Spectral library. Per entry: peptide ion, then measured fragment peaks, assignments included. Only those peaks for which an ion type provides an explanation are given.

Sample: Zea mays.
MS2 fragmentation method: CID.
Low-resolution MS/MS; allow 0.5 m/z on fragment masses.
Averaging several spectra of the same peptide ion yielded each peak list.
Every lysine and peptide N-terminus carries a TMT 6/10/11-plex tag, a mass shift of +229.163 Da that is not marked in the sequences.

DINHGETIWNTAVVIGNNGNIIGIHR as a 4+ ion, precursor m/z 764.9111
• 355.22|21 = b4 2+ or y6 2+
• 448.49|32 = b6 2+
• 482.33|45 = y4
• 555.43|24 = b3-NH3 or b8 2+
• 572.51|26 = b3
• 583.15|20 = y11 2+
• 595.48|29 = y5
• 705.59|45 = b10 2+
• 708.51|18 = y6
• 738.55|40 = y14 2+
• 791.71|98 = b12 2+
• 824.63|20 = y16 2+
• 841.13|72 = b13 2+
• 879.70|34 = y8
• 881.70|42 = y17 2+
• 890.63|100 = b14 2+
• 947.08|17 = b15 2+
• 1031.30|19 = y19 2+
• 1032.68|23 = b17 2+
• 1081.79|24 = y20 2+ or a8
• 1164.84|41 = y11
• 1175.42|23 = b20 2+
• 1277.66|17 = y12 or b9-H2O
Match probability: 0.99